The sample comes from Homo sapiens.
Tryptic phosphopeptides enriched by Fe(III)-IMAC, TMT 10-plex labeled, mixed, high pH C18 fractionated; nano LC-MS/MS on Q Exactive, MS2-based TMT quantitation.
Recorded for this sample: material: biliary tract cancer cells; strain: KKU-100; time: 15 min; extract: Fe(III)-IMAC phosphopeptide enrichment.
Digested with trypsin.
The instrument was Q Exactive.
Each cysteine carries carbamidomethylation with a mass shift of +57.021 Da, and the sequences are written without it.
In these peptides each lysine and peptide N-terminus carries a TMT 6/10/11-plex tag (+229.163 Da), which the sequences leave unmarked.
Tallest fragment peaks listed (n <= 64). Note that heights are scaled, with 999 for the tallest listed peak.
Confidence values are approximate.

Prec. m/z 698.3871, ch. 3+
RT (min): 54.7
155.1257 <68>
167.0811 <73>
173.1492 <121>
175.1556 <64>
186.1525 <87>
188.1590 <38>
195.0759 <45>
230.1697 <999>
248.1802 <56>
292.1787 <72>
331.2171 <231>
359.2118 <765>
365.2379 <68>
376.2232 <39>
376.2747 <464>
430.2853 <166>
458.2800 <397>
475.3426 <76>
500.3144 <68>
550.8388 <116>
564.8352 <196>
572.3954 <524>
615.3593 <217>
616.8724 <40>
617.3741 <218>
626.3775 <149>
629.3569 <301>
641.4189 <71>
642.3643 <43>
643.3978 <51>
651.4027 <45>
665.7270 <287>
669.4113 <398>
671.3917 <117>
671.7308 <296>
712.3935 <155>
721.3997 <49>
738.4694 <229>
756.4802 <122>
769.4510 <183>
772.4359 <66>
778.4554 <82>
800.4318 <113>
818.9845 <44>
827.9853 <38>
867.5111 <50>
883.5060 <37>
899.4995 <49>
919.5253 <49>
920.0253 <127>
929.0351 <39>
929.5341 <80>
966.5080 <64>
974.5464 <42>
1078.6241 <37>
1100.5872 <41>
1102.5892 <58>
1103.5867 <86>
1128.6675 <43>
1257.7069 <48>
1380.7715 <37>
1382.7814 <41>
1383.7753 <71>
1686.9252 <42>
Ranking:
- EVPSKEEPS[+79.9663]PVK: firm
Calculated mass: 2092.1426 Da | Error: -1.5 ppm | Explained intensity: 61% | Backbone bonds with an ion: 9 of 11 | Protein: Microtubule-associated protein 1B (MAP1B, P46821) | Protein positions: 606-617 | Taxon: Homo sapiens | Residues the ladder does not order: P3-S4, P8-S9
Fragment annotation:
cleaved tag 230.1697
a1 331.2171
b1 359.2118
y1 376.2747
a2 430.2853
b2 458.2800
y2 475.3426
b5++ 500.3144
b6++ 564.8352
y3 572.3954
b7++ 629.3569
y4-H3PO4 641.4189
b4 642.3643
prec-H3PO4+++ 665.7270
int. PSKE 671.3917
b9-H3PO4++ 712.3935
y5-H3PO4 738.4694
y10-H3PO4++ 769.4510
int. PSKEE 800.4318
y11-H3PO4++ 818.9845
y6-H3PO4 867.5111
b6 1128.6675
b7 1257.7069